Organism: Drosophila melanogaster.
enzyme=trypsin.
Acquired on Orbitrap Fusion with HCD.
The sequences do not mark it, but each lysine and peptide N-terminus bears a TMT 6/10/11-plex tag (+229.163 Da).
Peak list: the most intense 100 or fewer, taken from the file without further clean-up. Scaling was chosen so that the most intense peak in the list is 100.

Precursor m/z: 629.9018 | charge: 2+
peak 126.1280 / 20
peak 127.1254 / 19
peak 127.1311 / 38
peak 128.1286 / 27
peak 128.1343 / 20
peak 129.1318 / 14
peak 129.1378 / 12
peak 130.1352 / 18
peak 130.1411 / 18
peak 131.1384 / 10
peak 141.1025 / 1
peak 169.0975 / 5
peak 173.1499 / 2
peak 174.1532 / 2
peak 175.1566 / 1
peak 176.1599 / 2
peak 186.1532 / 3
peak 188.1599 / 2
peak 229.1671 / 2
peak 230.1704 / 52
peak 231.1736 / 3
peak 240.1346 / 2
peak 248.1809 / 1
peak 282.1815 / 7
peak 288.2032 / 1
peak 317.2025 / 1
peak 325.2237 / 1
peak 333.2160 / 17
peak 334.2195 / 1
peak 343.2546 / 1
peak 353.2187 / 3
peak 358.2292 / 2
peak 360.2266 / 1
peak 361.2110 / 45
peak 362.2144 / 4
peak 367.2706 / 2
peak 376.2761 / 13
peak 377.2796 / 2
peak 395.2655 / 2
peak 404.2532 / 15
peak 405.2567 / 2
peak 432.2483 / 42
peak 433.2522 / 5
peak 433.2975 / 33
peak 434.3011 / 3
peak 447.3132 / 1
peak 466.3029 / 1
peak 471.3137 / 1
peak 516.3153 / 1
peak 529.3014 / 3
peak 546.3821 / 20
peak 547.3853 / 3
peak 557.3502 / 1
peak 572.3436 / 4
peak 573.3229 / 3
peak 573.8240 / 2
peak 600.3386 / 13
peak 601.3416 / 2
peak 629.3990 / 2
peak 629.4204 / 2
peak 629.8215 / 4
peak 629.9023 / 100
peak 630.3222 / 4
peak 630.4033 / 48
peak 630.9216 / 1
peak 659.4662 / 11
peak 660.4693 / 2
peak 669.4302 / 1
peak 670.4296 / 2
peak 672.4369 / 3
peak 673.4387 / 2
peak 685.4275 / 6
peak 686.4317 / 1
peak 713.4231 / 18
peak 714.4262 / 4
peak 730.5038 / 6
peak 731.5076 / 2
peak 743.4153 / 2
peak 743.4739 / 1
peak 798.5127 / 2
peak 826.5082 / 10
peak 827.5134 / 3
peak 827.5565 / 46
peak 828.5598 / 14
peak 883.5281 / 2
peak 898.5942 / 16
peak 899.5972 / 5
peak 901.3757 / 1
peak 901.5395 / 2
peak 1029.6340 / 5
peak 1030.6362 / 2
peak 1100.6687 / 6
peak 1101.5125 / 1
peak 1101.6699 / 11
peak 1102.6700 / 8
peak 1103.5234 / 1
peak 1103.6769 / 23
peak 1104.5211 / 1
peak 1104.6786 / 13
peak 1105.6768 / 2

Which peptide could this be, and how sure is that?
MAPALIGK
Confidence in the match: 0.99

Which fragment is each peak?
629.9023	parent++
230.1704	tag ion
630.4033	parent++ isotope
827.5565	y6
361.2110	b1
432.2483	b2
127.1311	tag reporter
433.2975	y2
128.1286	tag reporter
126.1280	tag reporter
546.3821	y3
128.1343	tag reporter
127.1254	tag reporter
130.1352	tag reporter
130.1411	tag reporter
713.4231	b5
333.2160	a1
898.5942	y7
404.2532	a2
129.1318	tag reporter
828.5598	y6 isotope
376.2761	y1
600.3386	b4
129.1378	tag reporter
659.4662	y4
131.1384	tag reporter
826.5082	b6
282.1815	internal PAL
730.5038	y5
685.4275	a5
899.5972	y7 isotope
169.0975	internal AP
433.2522	b2 isotope
714.4262	b5 isotope
362.2144	b1 isotope
572.3436	a4
434.3011	y2 isotope
547.3853	y3 isotope
827.5134	b6 isotope
353.2187	internal APAL
231.1736	tag ion isotope
529.3014	b3
240.1346	internal APA
601.3416	b4 isotope
660.4693	y4 isotope
883.5281	b7
798.5127	a6
377.2796	y1 isotope
395.2655	internal PALI
731.5076	y5 isotope
405.2567	a2 isotope
334.2195	a1 isotope
686.4317	a5 isotope
141.1025	internal AP-CO

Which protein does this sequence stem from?
Fatty acyl-CoA reductase (anon-WO0140519.58, Q9VG86), residues 194 to 201.